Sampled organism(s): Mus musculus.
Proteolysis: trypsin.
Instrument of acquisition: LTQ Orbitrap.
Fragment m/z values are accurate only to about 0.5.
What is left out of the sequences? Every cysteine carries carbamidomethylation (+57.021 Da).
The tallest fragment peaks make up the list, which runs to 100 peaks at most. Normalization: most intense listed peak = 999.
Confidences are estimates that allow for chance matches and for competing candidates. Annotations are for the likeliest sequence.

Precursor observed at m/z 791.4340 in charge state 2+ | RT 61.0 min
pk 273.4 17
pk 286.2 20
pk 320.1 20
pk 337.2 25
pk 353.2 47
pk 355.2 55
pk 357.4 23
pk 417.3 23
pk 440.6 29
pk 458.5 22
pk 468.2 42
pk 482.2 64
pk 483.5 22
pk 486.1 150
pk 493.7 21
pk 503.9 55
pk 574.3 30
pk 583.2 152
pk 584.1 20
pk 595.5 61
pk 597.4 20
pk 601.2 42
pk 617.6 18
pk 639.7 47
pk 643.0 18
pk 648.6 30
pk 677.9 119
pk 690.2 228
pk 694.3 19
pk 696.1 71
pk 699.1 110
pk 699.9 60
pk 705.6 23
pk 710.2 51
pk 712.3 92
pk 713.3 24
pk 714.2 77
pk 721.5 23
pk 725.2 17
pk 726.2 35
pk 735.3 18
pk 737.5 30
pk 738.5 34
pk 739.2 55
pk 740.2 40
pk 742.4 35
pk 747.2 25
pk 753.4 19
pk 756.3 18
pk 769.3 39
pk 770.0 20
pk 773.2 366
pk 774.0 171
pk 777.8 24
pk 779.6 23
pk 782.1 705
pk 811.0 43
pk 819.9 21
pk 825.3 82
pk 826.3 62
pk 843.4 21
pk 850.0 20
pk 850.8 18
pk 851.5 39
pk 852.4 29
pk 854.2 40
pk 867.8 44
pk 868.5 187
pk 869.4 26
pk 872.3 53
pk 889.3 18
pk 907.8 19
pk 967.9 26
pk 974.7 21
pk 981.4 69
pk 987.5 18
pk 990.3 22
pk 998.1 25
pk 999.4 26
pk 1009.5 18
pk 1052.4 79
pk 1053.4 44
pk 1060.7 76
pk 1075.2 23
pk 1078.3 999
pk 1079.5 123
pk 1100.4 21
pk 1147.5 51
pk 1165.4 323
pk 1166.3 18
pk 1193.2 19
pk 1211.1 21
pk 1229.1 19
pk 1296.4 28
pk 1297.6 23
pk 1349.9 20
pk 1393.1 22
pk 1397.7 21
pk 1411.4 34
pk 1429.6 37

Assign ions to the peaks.
y3 +TVK[Label:13C(6)] (353.2) | y4 +E (482.2) | y6 +DL (710.2) | y8 +GT (868.5) | y9 +I (981.4) | y10 +P (1078.3) | y11 +S (1165.4) | y13 +TM (1397.7) | y13(2+) (699.1) | b4 (417.3) | b6 +SP (601.2) | b7 +I (714.2) | b9 +GT (872.3) | b11 +DL (1100.4) | b14 +ETV (1429.6) | y11-18 (1147.5) | y13-18(2+) (690.2) | b5-18 (486.1) | b9-18 (854.2) | b6-18 or y11(2+) (583.2) | precursor-18(2+) (782.1) | y8 M+1 (869.4) | y10 M+1 (1079.5) | y11 M+1 (1166.3)

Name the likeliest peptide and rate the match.
LATMSPIGTDLETVK[Label:13C(6)] [99%]

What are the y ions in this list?
y3, y4, y6, y8, y9, y10, y11 and y13.

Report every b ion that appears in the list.
b4, b6, b7, b9, b11 and b14.

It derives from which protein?
Dystonin (Dst, Q91ZU6), residues 6112 to 6126.

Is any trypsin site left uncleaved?
There are none.